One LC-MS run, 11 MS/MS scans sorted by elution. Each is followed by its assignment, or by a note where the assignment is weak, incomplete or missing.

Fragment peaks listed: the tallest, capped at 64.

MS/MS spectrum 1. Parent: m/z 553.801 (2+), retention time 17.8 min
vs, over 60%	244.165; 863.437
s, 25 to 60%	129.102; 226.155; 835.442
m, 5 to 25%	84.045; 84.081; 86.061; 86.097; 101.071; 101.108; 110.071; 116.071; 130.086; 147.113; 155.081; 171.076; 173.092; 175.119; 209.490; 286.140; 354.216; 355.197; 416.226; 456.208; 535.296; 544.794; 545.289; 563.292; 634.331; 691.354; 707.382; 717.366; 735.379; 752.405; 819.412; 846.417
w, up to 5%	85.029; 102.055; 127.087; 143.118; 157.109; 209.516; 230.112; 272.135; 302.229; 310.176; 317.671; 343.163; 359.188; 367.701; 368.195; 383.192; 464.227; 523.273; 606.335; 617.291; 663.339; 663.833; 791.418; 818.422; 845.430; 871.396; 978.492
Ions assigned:
* 84.05 = immonium Q-17
* 84.08 = immonium K-17
* 101.07 = immonium Q
* 101.11 = immonium K
* 129.10 = y1-18
* 130.09 = y1-17
* 147.11 = y1
* 155.08 = internal-AT-18
* 173.09 = internal-AT
* 226.16 = y2-18
* 230.11 = internal-TQ
* 244.17 = y2
* 317.67 = b6^2
* 354.22 = y3-18
* 355.20 = y3-17
* 368.20 = b7^2
* 464.23 = b4
* 535.30 = a5
* 544.79 = parent-18^2
* 545.29 = parent-17^2
* 563.29 = b5
* 606.34 = a6
* 634.33 = b6
* 707.38 = a7
* 717.37 = b7-18
* 735.38 = b7
* 835.44 = a8
* 845.43 = b8-18
* 846.42 = b8-17
* 863.44 = b8
Best hit: RGYSVATQPK (secure, 99%)
Order not fixed by the main ion series: R1-S4

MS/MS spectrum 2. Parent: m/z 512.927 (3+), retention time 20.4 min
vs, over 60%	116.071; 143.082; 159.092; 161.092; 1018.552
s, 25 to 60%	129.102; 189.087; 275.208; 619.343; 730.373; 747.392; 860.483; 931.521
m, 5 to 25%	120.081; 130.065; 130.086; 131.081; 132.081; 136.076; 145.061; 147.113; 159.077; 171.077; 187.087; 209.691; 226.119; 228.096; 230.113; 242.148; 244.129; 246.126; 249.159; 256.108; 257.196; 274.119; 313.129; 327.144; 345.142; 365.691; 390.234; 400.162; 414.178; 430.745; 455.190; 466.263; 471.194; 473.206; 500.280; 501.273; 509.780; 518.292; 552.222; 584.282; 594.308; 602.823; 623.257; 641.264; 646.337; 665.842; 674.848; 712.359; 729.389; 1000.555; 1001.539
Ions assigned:
* 129.10 = y1-18
* 130.09 = y1-17
* 131.08 = internal-TG-28
* 145.06 = internal-GS
* 147.11 = y1
* 159.08 = internal-TG
* 159.09 = immonium W
* 161.09 = a2
* 171.08 = b2-18
* 189.09 = b2
* 228.10 = b3-18
* 230.11 = internal-QT
* 242.15 = internal-LQ
* 244.13 = internal-DK
* 246.13 = internal-SW-28
* 256.11 = internal-SW-18
* 257.20 = y2-18
* 274.12 = internal-SW
* 275.21 = y2
* 345.14 = internal-TQD
* 365.69 = y6-17^2
* 390.23 = y3
* 430.75 = y7^2
* 466.26 = y8^2
* 500.28 = y4-18
* 501.27 = y4-17
* 509.78 = y9^2
* 518.29 = y4
* 594.31 = y10-17^2
* 602.82 = y10^2
* 619.34 = y5
* 646.34 = y11^2
* 665.84 = y12-18^2
* 674.85 = y12^2
* 729.39 = y6-18
* 730.37 = y6-17
* 747.39 = y6
* 860.48 = y7
* 931.52 = y8
* 1018.55 = y9
Best hit: STGSWSALQTQDKK (secure, 99%)
Order not fixed by the main ion series: S1-T2

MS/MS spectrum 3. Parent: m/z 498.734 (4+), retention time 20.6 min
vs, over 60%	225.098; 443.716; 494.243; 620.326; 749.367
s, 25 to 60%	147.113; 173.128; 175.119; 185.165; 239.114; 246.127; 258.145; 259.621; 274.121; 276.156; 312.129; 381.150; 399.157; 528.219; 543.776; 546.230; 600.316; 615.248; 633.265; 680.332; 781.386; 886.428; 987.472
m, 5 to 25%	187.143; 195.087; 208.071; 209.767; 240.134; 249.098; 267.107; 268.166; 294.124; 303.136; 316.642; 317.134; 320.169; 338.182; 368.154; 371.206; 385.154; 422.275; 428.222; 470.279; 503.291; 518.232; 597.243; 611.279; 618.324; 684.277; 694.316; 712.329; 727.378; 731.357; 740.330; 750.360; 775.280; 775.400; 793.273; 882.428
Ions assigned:
* 147.11 = y1
* 225.10 = b2
* 239.11 = internal-TH
* 246.13 = internal-C[+57.0215]L-28
* 249.10 = internal-HE-18
* 258.15 = y2-18
* 267.11 = internal-HE
* 274.12 = internal-C[+57.0215]L
* 276.16 = y2
* 312.13 = b3
* 317.13 = b6^2
* 320.17 = internal-VTH-18
* 338.18 = internal-VTH
* 368.15 = internal-THE
* 381.15 = b4-18
* 443.72 = y8^2
* 494.24 = y9^2
* 518.23 = a5
* 528.22 = b5-18
* 543.78 = y10^2
* 546.23 = b5
* 600.32 = y11^2
* 615.25 = b6-18
* 620.33 = y6
* 633.27 = b6
* 680.33 = y12^2
* 731.36 = y7-18
* 749.37 = y7
* 775.28 = b7-18
* 886.43 = y8
* 987.47 = y9
Best hit: SHSSFSC[+57.0215]LVTHEGSTVEK (secure, 99%)
Order not fixed by the main ion series: S1-H2, S4-F5, G13-V16

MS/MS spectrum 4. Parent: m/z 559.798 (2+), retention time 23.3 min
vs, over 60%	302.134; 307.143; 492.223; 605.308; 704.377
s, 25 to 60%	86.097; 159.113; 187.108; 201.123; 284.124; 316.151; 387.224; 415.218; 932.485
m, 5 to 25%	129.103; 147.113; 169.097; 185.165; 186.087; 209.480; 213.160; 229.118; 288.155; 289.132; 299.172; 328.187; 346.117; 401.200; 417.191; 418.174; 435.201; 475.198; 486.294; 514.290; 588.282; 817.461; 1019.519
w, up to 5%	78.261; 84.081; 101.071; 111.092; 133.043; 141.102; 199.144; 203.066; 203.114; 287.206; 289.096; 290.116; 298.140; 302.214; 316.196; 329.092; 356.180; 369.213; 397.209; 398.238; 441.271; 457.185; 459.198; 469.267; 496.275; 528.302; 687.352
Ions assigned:
* 84.08 = immonium K-17
* 86.10 = immonium L/I
* 101.07 = immonium Q
* 129.10 = y1-18
* 133.04 = immonium C(cam)
* 147.11 = y1
* 159.11 = a2
* 169.10 = b2-18
* 185.17 = internal-IV-28
* 186.09 = internal-GQ
* 187.11 = b2
* 201.12 = internal-DI-28
* 203.07 = internal-SD
* 213.16 = internal-IV
* 229.12 = internal-DI
* 284.12 = b3-18
* 289.10 = internal-QC[+57.0215]
* 289.13 = y2-18
* 290.12 = y2-17
* 298.14 = internal-SDI-18
* 299.17 = internal-IGQ
* 302.13 = b3
* 307.14 = y2
* 316.15 = internal-SDI
* 328.19 = internal-DIV
* 346.12 = internal-GQC[+57.0215]
* 387.22 = a4
* 397.21 = b4-18
* 398.24 = internal-VIGQ
* 415.22 = b4
* 417.19 = y3-18
* 418.17 = y3-17
* 435.20 = y3
* 441.27 = internal-DIVI
* 475.20 = y4-17
* 486.29 = a5
* 492.22 = y4
* 496.28 = b5-18
* 514.29 = b5
* 588.28 = y5-17
* 605.31 = y5
* 687.35 = y6-17
* 704.38 = y6
* 817.46 = y7
* 932.49 = y8
* 1019.52 = y9
Best hit: VSDIVIGQC[+57.0215]K (secure, 99%)
Order not fixed by the main ion series: none

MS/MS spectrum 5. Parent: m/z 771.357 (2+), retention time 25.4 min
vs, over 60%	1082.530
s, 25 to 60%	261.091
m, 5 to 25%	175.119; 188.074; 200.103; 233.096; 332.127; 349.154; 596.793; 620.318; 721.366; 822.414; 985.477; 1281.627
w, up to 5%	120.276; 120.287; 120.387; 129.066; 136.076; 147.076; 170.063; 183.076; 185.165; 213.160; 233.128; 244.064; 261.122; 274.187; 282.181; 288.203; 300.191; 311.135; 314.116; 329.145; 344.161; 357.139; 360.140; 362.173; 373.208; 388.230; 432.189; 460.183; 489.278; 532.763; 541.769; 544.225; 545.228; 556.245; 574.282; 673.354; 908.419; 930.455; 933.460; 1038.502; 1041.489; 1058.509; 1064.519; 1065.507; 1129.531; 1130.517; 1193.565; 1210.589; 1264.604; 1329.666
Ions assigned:
* 136.08 = immonium Y
* 175.12 = y1
* 200.10 = internal-AQ
* 233.10 = a2
* 233.13 = internal-PY-28
* 261.09 = b2
* 261.12 = internal-PY
* 274.19 = y2
* 311.14 = internal-EAQ-18
* 314.12 = b3-18
* 329.15 = internal-EAQ
* 332.13 = b3
* 344.16 = internal-PYT-18
* 362.17 = internal-PYT
* 388.23 = y3
* 432.19 = a4
* 460.18 = b4
* 489.28 = y4
* 532.76 = y9-18^2
* 541.77 = y9^2
* 596.79 = y10-18^2
* 620.32 = y5
* 721.37 = y6
* 822.41 = y7
* 985.48 = y8
* 1064.52 = y9-18
* 1065.51 = y9-17
* 1082.53 = y9
* 1193.57 = y10-17
* 1210.59 = y10
* 1264.60 = y11-17
* 1281.63 = y11
Best hit: MEAQPYTTMTNVR (secure, 99%)
Order not fixed by the main ion series: M1-E2
Probably mixed in: VLSLAQEQVGGSPEK [z=2] - b2 213.16, b3 300.19, y3 373.21, y6 574.28, y7 673.35, y9 930.46, y10 1058.51, y13 1329.67

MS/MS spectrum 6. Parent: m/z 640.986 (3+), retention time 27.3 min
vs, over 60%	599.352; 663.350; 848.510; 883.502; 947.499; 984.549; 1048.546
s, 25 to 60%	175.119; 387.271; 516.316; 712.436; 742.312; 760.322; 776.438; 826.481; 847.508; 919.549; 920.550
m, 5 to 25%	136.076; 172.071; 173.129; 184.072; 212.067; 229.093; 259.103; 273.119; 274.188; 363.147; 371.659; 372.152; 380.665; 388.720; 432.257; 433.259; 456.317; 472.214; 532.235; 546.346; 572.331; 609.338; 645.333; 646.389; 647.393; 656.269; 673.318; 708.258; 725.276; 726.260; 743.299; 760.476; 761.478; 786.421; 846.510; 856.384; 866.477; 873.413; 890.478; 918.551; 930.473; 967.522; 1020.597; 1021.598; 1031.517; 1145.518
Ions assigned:
* 172.07 = internal-GN
* 175.12 = y1
* 212.07 = b2-17
* 229.09 = b2
* 273.12 = internal-TGN
* 274.19 = y2
* 371.66 = b7-18^2
* 372.15 = b7-17^2
* 380.67 = b7^2
* 387.27 = y3
* 388.72 = y6^2
* 472.21 = b4
* 516.32 = y4
* 599.35 = y5-64
* 645.33 = y5-18
* 656.27 = b6-17
* 663.35 = y5
* 712.44 = y6-64
* 742.31 = b7-18
* 743.30 = b7-17
* 760.32 = b7
* 776.44 = y6
* 826.48 = y7-64
* 856.38 = b8-17
* 873.41 = b8
* 883.50 = y8-64
* 890.48 = y7
* 930.47 = y8-17
* 947.50 = y8
* 984.55 = y9-64
* 1031.52 = y9-17
* 1048.55 = y9
* 1145.52 = b11
Best hit: NNKDSNSLTGNIM[+15.9949]EIVR (secure, 99%)
Order not fixed by the main ion series: K3-D4, S5-S7

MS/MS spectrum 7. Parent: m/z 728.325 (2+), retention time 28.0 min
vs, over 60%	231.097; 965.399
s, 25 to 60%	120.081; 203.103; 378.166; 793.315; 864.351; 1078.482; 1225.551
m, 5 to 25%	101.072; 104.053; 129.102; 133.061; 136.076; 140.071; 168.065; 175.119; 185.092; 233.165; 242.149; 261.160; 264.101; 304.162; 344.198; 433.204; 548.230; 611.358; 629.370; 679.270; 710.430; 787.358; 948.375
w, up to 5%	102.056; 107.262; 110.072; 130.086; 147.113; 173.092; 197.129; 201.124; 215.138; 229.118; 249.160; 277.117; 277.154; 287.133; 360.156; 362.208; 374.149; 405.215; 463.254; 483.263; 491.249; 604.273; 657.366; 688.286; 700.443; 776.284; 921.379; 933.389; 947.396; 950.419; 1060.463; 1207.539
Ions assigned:
* 102.06 = immonium E
* 104.05 = immonium M
* 120.08 = immonium F
* 173.09 = internal-TA
* 175.12 = y1
* 197.13 = internal-LT-18
* 203.10 = a2
* 215.14 = internal-LT
* 231.10 = b2
* 233.17 = internal-FL-28
* 261.16 = internal-FL
* 277.12 = internal-EF
* 287.13 = y2-17
* 304.16 = y2
* 344.20 = internal-FLT-18
* 360.16 = b3-18
* 362.21 = internal-FLT
* 378.17 = b3
* 433.20 = y3
* 463.25 = a4
* 491.25 = b4
* 548.23 = y4
* 604.27 = y10-18^2
* 679.27 = y5
* 776.28 = y6-17
* 793.32 = y6
* 864.35 = y7
* 947.40 = y8-18
* 948.38 = y8-17
* 965.40 = y8
* 1060.46 = y9-18
* 1078.48 = y9
* 1207.54 = y10-18
* 1225.55 = y10
Best hit: TEFLTANMDEER (secure, 99%)
Order not fixed by the main ion series: T1-E2

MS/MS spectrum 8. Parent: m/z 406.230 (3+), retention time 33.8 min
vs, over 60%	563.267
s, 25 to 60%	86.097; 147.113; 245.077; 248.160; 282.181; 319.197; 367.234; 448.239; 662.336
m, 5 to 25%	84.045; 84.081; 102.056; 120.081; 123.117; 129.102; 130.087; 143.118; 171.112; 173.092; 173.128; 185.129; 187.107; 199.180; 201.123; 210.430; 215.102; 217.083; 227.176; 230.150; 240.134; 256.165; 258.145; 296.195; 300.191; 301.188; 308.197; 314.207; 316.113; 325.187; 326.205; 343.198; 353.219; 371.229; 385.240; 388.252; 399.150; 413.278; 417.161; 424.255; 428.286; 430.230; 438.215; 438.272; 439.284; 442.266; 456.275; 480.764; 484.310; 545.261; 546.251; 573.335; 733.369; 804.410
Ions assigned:
* 84.05 = immonium E-18
* 84.08 = immonium K-17
* 86.10 = immonium L/I
* 102.06 = immonium E
* 129.10 = y1-18
* 130.09 = y1-17
* 143.12 = internal-AV-28
* 147.11 = y1
* 171.11 = internal-AV
* 173.09 = internal-AT
* 173.13 = internal-SL-28
* 185.13 = internal-LA
* 187.11 = b2
* 199.18 = internal-LL-28
* 201.12 = internal-SL
* 215.10 = internal-VD
* 217.08 = internal-DE-28
* 227.18 = internal-LL
* 230.15 = y2-18
* 245.08 = internal-DE
* 248.16 = y2
* 256.17 = internal-LAA
* 282.18 = b3-18
* 296.20 = internal-SLL-18
* 300.19 = b3
* 301.19 = y3-18
* 314.21 = internal-SLL
* 316.11 = internal-DEA
* 319.20 = y3
* 413.28 = b4
* 417.16 = internal-DEAT
* 430.23 = y4-18
* 448.24 = y4
* 484.31 = b5
* 545.26 = y5-18
* 563.27 = y5
* 662.34 = y6
* 733.37 = y7
* 804.41 = y8
Best hit: VSLLAAVDEATK (secure, 99%)
Order not fixed by the main ion series: V1-S2

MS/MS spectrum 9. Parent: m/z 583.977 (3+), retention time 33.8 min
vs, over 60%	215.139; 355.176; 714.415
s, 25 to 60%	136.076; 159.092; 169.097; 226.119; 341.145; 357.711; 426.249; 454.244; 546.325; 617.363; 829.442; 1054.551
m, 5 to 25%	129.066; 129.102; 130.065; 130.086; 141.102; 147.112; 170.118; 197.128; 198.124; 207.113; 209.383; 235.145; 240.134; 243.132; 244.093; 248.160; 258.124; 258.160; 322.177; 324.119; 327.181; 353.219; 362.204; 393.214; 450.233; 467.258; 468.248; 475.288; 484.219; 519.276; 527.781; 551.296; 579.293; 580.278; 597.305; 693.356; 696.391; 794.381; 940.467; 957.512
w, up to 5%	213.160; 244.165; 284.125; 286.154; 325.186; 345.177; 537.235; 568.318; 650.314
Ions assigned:
* 129.10 = y1-18
* 130.09 = y1-17
* 141.10 = internal-PA-28
* 147.11 = y1
* 159.09 = immonium W
* 169.10 = internal-PA
* 197.13 = internal-VP
* 198.12 = internal-PQ-28
* 215.14 = a2
* 226.12 = internal-PQ
* 240.13 = internal-PAA
* 243.13 = b2
* 244.09 = internal-QD
* 248.16 = y2
* 258.12 = internal-AW
* 258.16 = internal-WV-28
* 284.13 = internal-DPA
* 286.15 = internal-WV
* 322.18 = b3-18
* 325.19 = internal-VPQ
* 341.15 = internal-PQD
* 345.18 = y3-17
* 353.22 = internal-PAAL
* 355.18 = internal-PAW
* 357.71 = y7^2
* 362.20 = y3
* 393.21 = b4-18
* 454.24 = internal-PAWV
* 467.26 = internal-PAALN
* 475.29 = y4
* 527.78 = y10^2
* 546.33 = y5
* 551.30 = internal-PAWVP
* 579.29 = b5-18
* 597.31 = b5
* 617.36 = y6
* 714.42 = y7
* 829.44 = y8
* 940.47 = y9-17
* 1054.55 = y10
Best hit: EIPAWVPQDPAALNTK (secure, 99%)
Order not fixed by the main ion series: E1-I2, P3-W5, P7-Q8

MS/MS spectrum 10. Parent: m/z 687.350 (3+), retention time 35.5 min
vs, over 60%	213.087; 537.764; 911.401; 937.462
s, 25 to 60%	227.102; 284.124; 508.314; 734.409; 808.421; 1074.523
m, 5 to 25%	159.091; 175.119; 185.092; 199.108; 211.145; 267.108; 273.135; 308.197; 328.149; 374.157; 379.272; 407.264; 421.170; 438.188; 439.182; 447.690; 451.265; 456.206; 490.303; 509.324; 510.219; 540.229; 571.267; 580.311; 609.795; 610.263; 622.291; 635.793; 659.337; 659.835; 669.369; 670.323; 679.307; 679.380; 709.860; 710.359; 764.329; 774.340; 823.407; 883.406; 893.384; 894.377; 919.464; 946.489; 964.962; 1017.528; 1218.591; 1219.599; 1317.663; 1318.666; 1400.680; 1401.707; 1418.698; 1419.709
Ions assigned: no ion series assigned
Best hit: no peptide assigned
Some peaks fit a peptide that may have been co-isolated: NWHEEVELYR [z=2] - y1 175.12, b3 438.19, y3 451.27, y4 580.31, y5 679.38, y6 808.42, y7 937.46, y8 1074.52

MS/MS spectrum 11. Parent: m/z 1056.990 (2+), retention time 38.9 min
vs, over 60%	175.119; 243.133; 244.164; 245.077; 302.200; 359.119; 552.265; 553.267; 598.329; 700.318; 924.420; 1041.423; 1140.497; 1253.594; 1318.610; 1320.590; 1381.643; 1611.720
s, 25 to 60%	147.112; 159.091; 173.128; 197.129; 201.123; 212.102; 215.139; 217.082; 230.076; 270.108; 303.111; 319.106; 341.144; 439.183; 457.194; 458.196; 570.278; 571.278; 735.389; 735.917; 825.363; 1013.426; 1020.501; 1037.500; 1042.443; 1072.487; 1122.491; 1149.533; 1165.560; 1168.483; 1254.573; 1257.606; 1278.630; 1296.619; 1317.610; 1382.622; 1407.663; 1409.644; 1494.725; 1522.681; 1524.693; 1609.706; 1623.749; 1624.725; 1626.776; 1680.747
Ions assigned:
* 217.08 = b2
* 243.13 = y2-18
* 1041.42 = b9
* 1122.49 = b10-18
* 1140.50 = b10
* 1253.59 = b11
* 1381.64 = b12
* 1494.73 = b13
* 1623.75 = b14
Best hit: DTPNEFEAHVIQLENDEI (probable, 90%)
Order not fixed by the main ion series: D1-T2, P3-H9, N15-I18

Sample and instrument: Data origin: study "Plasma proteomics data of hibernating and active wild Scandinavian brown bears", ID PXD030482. The biological source of the sample is Ursus arctos arctos. Conditions of this sample: material: blood plasma (EDTA); extract: 50K MWCO filter permeate. The protease here was trypsin. Run on Q Exactive HF, fragmented with HCD.